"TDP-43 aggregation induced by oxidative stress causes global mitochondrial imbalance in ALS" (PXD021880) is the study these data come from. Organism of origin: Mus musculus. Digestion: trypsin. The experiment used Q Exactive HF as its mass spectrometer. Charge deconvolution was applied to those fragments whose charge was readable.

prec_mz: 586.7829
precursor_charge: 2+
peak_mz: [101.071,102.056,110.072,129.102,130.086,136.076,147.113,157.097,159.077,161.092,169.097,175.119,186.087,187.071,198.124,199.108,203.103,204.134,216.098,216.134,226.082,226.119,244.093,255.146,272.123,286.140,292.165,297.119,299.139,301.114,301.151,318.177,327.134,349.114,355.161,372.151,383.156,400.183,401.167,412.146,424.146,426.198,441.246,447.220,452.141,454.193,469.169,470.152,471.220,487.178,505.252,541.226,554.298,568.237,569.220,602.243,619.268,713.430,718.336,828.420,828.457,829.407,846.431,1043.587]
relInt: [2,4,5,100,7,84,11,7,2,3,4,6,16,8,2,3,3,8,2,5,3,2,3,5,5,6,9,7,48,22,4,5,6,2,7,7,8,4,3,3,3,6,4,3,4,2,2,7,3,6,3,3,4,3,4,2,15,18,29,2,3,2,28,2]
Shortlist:
  YYKVD[Carbamidomethyl]ENGK: likely, 70%
  something else: unlikely, 30%
Ion assignments:
immonium E	102.056
y1-H2O+	129.102
y1-NH3+	130.086
immonium Y	136.076
y1+	147.113
y2+	204.134
internal EN-CO	216.098
internal EN-H2O	226.082
internal EN	244.093
internal VD[Carbamidomethyl]	272.123
internal YK	292.165
a2+	299.139
internal ENG	301.114
y3-NH3+	301.151
y3+	318.177
b2+	327.134
b5-NH3++	355.161
internal VD[Carbamidomethyl]E-H2O	383.156
internal VD[Carbamidomethyl]E	401.167
y4+	447.220
y8++	505.252
b4+	554.298
y5-NH3+	602.243
y5+	619.268
y6+	718.336
y7-H2O+	828.420
y7-NH3+	829.407
y7+	846.431